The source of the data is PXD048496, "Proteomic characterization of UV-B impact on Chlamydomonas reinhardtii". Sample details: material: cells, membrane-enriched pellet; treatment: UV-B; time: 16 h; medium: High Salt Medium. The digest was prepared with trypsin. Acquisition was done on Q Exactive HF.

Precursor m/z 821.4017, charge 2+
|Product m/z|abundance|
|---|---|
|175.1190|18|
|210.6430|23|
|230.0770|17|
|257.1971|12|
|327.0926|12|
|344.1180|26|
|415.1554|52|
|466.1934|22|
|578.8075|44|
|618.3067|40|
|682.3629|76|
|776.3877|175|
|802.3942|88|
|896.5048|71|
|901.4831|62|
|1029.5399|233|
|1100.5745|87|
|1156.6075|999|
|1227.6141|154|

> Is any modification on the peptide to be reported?
No, none.

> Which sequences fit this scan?
DNNAAPYTLHQLER - 99%

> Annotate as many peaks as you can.
1156.6075 -> y(9)+, 682.3629 -> y(5)+, 415.1554 -> b(4)+, 578.8075 -> y(9)++, 344.1180 -> b(3)+, 175.1190 -> y(1)+, 230.0770 -> b(2)+, 327.0926 -> b(3)-NH3+